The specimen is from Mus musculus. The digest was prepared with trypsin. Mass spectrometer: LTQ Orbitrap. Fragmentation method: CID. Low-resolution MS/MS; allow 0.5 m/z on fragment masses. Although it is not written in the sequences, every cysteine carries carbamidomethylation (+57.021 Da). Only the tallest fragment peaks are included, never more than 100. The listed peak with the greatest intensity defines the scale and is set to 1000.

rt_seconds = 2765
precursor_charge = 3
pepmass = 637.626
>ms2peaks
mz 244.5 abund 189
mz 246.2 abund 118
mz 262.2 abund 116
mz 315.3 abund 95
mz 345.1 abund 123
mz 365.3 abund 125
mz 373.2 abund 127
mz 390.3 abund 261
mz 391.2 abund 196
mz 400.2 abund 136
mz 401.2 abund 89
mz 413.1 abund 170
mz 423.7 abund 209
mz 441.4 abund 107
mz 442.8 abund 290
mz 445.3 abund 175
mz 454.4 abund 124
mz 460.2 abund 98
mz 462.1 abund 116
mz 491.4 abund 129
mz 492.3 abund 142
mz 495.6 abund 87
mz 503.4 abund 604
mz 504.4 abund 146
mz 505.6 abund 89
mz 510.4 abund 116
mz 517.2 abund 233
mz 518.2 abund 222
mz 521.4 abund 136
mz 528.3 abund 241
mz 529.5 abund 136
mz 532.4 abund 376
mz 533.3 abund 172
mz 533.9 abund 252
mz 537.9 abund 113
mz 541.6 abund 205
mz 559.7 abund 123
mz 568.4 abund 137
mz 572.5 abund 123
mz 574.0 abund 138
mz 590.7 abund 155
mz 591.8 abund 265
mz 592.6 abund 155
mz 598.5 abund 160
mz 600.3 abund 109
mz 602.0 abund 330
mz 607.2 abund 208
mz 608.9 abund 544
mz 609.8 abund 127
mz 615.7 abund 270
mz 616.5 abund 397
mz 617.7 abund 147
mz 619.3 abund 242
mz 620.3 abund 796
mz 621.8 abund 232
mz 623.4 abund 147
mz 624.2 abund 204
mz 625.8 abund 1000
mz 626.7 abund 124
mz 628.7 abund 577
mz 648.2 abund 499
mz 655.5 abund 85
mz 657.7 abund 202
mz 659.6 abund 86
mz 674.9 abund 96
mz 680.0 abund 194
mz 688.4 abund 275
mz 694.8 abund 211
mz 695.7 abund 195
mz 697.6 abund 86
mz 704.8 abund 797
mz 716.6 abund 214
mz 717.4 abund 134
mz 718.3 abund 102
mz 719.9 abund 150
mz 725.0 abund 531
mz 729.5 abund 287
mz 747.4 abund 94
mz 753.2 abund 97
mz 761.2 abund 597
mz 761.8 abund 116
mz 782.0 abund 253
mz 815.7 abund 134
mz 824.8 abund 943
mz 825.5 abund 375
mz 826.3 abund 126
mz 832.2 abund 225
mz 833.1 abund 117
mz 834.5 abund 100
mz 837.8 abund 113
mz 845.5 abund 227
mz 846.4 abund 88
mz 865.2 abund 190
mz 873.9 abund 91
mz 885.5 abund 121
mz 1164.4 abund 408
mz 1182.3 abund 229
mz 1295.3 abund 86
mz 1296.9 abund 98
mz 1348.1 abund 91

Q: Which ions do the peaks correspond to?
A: [(262.2, "y2"), (390.3, "y3"), (503.4, "y4"), (616.5, "y5"), (729.5, "y6"), (697.6, "y12++"), (541.6, "b10++"), (591.8, "b11++"), (648.2, "b12++"), (704.8, "b13++"), (761.2, "b14++"), (825.5, "b15++"), (532.4, "b10-H2O++"), (504.4, "y4 M+1")]

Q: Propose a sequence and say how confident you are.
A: {"MLGDTCADCGTILLQDK": "firm"}

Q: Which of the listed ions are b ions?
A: b10, b11, b12, b13, b14 and b15.

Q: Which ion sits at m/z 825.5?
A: m/z 825.5, ion b15++, the first 15 residues (MLGDTCADCGTILLQ), charge 2+.

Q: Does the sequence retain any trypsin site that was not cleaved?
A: No missed cleavages.

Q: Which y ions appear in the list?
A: y2, y3, y4, y5, y6 and y12.